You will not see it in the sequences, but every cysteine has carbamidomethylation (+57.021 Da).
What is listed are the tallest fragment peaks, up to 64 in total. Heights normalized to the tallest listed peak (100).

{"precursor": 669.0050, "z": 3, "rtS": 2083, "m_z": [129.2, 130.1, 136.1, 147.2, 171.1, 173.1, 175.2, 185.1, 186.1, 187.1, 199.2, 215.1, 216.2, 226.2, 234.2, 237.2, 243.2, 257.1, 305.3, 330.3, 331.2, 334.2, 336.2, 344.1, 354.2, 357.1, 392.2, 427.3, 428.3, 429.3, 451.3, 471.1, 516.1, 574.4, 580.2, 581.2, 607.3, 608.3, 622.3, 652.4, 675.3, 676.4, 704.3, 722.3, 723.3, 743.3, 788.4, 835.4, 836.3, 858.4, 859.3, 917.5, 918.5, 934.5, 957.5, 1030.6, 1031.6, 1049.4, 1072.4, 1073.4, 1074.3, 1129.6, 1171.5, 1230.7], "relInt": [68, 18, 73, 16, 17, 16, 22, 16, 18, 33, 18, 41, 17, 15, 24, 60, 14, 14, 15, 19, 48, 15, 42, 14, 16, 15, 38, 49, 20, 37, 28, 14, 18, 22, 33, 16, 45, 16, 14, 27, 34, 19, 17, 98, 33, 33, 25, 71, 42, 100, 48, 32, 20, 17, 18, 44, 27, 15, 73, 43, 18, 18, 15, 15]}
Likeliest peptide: AGQNAM[+15.9949]DATVLEITKDGVR
Assignment confidence: very high
Theoretical neutral mass: 2003.9946 Da
Share of listed intensity explained: 26%
Backbone bonds with an ion: 13 of 18
Taxon: Escherichia coli
Order not shown by the fragments: A1-G2, A5-D7, K15-D16, G17-V18
Peak assignments: 129.2 [b2], 175.2 [y1], 186.1 [b4++], 257.1 [b3], 331.2 [y3], 354.2 [b4-NH3], 516.1 [y9++], 574.4 [y5], 675.3 [y6], 676.4 [y6 isotope], 704.3 [b7], 788.4 [y7], 917.5 [y8], 918.5 [y8 isotope], 957.5 [b10-H2O], 1030.6 [y9], 1031.6 [y9 isotope], 1129.6 [y10], 1230.7 [y11]

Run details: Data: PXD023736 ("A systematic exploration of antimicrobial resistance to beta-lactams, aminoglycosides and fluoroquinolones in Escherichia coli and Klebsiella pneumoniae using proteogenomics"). The sample is from Escherichia coli. Proteins were subjected to digestion with trypsin. Mass spectrometer Orbitrap Fusion Lumos, fragmentation HCD. Fragments were measured at unit resolution, so match them within 0.5 m/z.